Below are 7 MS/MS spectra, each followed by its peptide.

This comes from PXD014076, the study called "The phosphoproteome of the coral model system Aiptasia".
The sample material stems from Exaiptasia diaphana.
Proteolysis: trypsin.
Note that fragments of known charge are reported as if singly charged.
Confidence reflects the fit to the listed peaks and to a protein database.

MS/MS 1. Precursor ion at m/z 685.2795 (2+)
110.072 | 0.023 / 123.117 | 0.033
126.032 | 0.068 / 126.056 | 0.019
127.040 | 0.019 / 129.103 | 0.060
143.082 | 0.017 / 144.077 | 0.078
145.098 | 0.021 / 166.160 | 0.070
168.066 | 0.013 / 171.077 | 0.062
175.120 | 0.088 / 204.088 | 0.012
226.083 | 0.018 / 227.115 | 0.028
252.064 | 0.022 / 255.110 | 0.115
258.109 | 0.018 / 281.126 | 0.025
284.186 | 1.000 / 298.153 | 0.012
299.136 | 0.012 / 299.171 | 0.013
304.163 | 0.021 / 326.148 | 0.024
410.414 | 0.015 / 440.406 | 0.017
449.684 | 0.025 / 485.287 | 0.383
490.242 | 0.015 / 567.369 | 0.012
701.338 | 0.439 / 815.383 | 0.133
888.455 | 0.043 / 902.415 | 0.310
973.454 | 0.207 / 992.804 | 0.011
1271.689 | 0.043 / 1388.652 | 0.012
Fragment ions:
175.120	y1 +R
304.163	y2 +E
490.242	y3 +W
701.338	y5 +PN
815.383	y6 +N
902.415	y7 +S
973.454	y8 +A
171.077	b2-98
299.136	b3-98
326.148	NPN internal
Sequence: TS[Phospho]QASNPNWER (prob. 85%); T[Phospho]SQASNPNWER (prob. 15%)
Matched intensity: 37%

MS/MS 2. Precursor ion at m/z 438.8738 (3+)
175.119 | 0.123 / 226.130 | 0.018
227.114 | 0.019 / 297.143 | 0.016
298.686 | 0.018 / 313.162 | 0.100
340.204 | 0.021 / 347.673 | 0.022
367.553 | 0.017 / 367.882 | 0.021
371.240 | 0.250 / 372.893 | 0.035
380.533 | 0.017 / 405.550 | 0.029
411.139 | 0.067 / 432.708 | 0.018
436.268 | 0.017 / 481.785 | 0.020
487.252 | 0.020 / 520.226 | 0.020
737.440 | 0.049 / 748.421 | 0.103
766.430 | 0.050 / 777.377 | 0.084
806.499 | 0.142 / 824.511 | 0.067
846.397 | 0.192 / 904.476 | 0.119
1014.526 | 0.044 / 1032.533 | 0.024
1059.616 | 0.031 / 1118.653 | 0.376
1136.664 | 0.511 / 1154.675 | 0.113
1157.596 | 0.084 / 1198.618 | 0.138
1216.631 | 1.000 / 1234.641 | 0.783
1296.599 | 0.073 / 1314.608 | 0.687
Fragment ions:
175.119	y1 +R
371.240	y3 +PV
347.673	y5^2+ +RS[Phospho]
904.476	y7 +PI
411.139	b3 +SRS[Phospho]
777.377	b6 +PIR
520.226	y4-18
298.686	y5-98^2+
806.499	y7-98
487.252	y8-98^2+
226.130	b2-18
227.114	b2-17
313.162	b3-98
340.204	b6-98^2+
846.397	b7-98
1314.608	parent
Sequence: SRS[Phospho]PIRS[Phospho]PVR (prob. 99%)
Matched intensity: 34%

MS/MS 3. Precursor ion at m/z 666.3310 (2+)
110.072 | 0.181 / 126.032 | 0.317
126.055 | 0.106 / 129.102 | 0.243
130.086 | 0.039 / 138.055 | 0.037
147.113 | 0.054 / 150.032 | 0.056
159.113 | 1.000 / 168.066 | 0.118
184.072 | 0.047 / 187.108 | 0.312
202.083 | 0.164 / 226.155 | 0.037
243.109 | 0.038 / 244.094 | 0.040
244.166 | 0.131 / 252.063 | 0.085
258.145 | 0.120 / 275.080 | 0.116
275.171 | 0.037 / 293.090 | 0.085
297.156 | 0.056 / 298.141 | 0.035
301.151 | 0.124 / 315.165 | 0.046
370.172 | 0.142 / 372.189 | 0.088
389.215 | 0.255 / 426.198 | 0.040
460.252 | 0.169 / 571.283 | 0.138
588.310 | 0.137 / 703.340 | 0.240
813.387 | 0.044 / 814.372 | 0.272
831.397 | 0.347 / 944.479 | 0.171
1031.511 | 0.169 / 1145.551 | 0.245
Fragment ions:
147.113	y1 +K
275.171	y2 +Q
389.215	y3 +N
460.252	y4 +A
588.310	y5 +Q
703.340	y6 +D
831.397	y7 +Q
944.479	y8 +L
1031.511	y9 +S
1145.551	y10 +N
187.108	b2 +SV
301.151	b3 +N
129.102	y1-18
130.086	y1-17
258.145	y2-17
372.189	y3-17
571.283	y5-17
813.387	y7-18
814.372	y7-17
370.172	b4-18
159.113	a2
184.072	NS-18 internal
202.083	NS internal
243.109	NQ internal
244.094	QD internal
297.156	NSL-18 internal
315.165	NSL internal
Sequence: SVNSLQDQANQK (prob. 99%)
Matched intensity: 78%

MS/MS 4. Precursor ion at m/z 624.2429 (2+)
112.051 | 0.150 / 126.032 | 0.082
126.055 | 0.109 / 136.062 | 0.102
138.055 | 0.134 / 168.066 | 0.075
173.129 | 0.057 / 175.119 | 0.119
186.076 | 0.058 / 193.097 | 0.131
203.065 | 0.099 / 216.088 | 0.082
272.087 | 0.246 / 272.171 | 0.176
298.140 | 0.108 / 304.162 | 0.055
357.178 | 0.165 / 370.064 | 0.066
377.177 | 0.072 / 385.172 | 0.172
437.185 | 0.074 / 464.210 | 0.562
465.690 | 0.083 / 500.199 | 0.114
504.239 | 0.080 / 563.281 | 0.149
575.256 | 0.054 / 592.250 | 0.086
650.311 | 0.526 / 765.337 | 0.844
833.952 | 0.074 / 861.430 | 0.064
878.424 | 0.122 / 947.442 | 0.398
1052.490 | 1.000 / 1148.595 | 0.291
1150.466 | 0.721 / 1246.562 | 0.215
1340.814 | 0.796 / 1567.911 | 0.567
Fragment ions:
175.119	y1 +R
377.177	y3 +SD
464.210	y4 +S
563.281	y5 +V
650.311	y6 +S
765.337	y7 +D
878.424	y8 +L
203.065	b2 +SD
370.064	b3 +S[Phospho]
947.442	y9-98
272.087	b3-98
385.172	b4-98
500.199	b5-98
575.256	parent-98^2+
Sequence: SDS[Phospho]LDSVSSDR (prob. 98%)
Matched intensity: 39%

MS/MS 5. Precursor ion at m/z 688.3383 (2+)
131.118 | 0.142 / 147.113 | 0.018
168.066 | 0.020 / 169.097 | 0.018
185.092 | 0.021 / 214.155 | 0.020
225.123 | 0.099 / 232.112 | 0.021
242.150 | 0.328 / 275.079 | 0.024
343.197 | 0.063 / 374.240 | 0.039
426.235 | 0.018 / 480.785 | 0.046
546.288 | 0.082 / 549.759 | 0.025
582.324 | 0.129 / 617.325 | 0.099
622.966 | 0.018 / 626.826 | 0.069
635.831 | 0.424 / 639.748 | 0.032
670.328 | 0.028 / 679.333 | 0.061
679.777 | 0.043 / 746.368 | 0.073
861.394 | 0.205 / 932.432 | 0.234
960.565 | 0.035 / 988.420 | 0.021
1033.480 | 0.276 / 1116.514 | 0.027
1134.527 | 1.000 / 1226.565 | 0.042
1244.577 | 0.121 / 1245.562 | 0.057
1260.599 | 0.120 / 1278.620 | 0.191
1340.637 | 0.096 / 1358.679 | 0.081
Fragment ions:
147.113	y1 +K
374.240	y3 +NL
546.288	y5 +GD
617.325	y6 +A
746.368	y7 +E
861.394	y8 +D
932.432	y9 +A
1033.480	y10 +T
1134.527	y11 +T
242.150	b2 +LQ
343.197	b3 +T
1116.514	y11-18
1244.577	y12-18
1245.562	y12-17
225.123	b2-17
426.235	b4-18
214.155	a2
679.333	parent-18^2+
Sequence: LQTTADEAGDNLK (prob. 99%)
Matched intensity: 63%

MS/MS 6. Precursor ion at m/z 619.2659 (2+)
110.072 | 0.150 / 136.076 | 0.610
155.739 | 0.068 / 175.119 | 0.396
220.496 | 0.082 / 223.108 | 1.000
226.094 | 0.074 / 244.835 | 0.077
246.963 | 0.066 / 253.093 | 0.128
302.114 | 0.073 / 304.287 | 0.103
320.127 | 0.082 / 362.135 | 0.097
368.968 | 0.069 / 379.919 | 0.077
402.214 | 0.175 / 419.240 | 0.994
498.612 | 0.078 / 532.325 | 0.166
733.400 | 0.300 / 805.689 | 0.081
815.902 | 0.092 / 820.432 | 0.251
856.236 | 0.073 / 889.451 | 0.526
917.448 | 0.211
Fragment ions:
175.119	y1 +R
419.240	y3 +PF
532.325	y4 +L
733.400	y6 +NS
820.432	y7 +S
402.214	y3-17
889.451	y8-98
320.127	b3-98
223.108	a2
136.076	immonium Y
Sequence: SYS[Phospho]SNSLPFR (prob. 95%)
Matched intensity: 74%

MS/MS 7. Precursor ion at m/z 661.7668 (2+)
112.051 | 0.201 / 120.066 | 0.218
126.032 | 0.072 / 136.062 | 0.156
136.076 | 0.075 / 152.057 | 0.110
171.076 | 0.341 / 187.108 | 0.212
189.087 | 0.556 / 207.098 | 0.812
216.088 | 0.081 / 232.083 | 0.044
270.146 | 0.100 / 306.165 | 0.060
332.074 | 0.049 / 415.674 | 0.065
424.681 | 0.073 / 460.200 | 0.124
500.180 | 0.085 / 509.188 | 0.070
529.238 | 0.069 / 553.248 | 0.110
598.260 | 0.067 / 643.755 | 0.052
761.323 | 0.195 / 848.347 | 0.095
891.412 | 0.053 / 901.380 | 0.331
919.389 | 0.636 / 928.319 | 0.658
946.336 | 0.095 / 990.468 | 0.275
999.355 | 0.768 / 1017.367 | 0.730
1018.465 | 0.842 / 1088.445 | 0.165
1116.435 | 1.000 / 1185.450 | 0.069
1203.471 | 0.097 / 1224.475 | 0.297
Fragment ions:
120.066	y1 +T
207.098	y2 +S
306.165	y3 +V
529.238	b5
946.336	b8 +S[Phospho]YS
1017.367	b9 +A
509.188	b9^2+
1116.435	b10 +V
1203.471	b11 +S
189.087	y2-18
598.260	b6-98
761.323	b7-98
848.347	b8-98
928.319	b8-18
424.681	b8-98^2+
919.389	b9-98
999.355	b9-18
460.200	b9-98^2+
500.180	b9-18^2+
1018.465	b10-98
1185.450	b11-18
553.248	b11-98^2+
1088.445	a10
187.108	VS internal
136.076	immonium Y
Sequence: DGRAES[Phospho]YSAVST (prob. 99%)
Matched intensity: 78%